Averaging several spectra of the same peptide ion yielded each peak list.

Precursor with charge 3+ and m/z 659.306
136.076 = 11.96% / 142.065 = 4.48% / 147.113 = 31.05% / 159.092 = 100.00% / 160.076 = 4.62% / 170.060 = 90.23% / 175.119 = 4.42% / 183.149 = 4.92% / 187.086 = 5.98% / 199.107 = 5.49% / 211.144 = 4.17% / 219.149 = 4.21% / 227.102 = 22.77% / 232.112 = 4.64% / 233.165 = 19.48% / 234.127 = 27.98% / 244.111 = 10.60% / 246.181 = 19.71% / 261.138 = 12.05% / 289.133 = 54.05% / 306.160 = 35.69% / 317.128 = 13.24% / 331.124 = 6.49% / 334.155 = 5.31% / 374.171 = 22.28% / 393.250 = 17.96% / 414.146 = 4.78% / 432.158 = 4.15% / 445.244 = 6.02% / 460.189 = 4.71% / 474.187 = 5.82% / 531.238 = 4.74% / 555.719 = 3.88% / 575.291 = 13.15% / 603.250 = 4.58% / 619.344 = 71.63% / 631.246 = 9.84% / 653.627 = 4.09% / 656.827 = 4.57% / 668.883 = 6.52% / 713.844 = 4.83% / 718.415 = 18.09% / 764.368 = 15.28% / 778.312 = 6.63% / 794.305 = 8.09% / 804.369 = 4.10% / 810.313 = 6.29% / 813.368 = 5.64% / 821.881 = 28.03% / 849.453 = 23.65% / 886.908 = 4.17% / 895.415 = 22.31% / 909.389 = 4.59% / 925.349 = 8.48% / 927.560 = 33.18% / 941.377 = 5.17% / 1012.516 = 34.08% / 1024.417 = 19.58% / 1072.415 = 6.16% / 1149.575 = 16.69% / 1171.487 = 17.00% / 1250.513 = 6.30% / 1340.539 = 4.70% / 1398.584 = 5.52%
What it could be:
#1 WFN[+0.9840]TNYHYMVPEFVK 0.98
Mods: deamidation on N3; Elemental formula: C96H126N20O24S; Intensity explained: 57%; Bonds covered: 13 of 14; Order not shown by the fragments: P11-E12
Peak identities:
136.076 = 11.96% [immonium Y] / 142.065 = 4.48% [none] / 147.113 = 31.05% [y_1+] / 159.092 = 100.00% [immonium W] / 160.076 = 4.62% [none] / 170.060 = 90.23% [none] / 175.119 = 4.42% [none] / 183.149 = 4.92% [none] / 187.086 = 5.98% [none] / 199.107 = 5.49% [internal PE-CO] / 211.144 = 4.17% [none] / 219.149 = 4.21% [none] / 227.102 = 22.77% [internal PE] / 232.112 = 4.64% [none] / 233.165 = 19.48% [none] / 234.127 = 27.98% [none] / 244.111 = 10.60% [none] / 246.181 = 19.71% [y_2+] / 261.138 = 12.05% [none] / 289.133 = 54.05% [none] / 306.160 = 35.69% [a_2+] / 317.128 = 13.24% [none] / 331.124 = 6.49% [internal N[+0.9840]TN] / 334.155 = 5.31% [b_2+] / 374.171 = 22.28% [internal PEF] / 393.250 = 17.96% [y_3+] / 414.146 = 4.78% [none] / 432.158 = 4.15% [b_3-NH3+] / 445.244 = 6.02% [none] / 460.189 = 4.71% [none] / 474.187 = 5.82% [b_7-NH3++] / 531.238 = 4.74% [internal HYMV] / 555.719 = 3.88% [b_8-NH3++] / 575.291 = 13.15% [y_9++] / 603.250 = 4.58% [none] / 619.344 = 71.63% [y_5+] / 631.246 = 9.84% [none] / 653.627 = 4.09% [parent-NH3+++] / 656.827 = 4.57% [y_10++] / 668.883 = 6.52% [none] / 713.844 = 4.83% [y_11++] / 718.415 = 18.09% [y_6+] / 764.368 = 15.28% [y_12++] / 778.312 = 6.63% [none] / 794.305 = 8.09% [none] / 804.369 = 4.10% [none] / 810.313 = 6.29% [b_6-NH3+] / 813.368 = 5.64% [y_13-NH3++] / 821.881 = 28.03% [y_13++] / 849.453 = 23.65% [y_7+] / 886.908 = 4.17% [y_14-NH3++] / 895.415 = 22.31% [y_14++] / 909.389 = 4.59% [none] / 925.349 = 8.48% [none] / 927.560 = 33.18% [none] / 941.377 = 5.17% [none] / 1012.516 = 34.08% [y_8+] / 1024.417 = 19.58% [none] / 1072.415 = 6.16% [none] / 1149.575 = 16.69% [y_9+] / 1171.487 = 17.00% [none] / 1250.513 = 6.30% [none] / 1340.539 = 4.70% [b_10-NH3+] / 1398.584 = 5.52% [none]

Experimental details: Sample: Escherichia coli. Precursor fragmentation: HCD.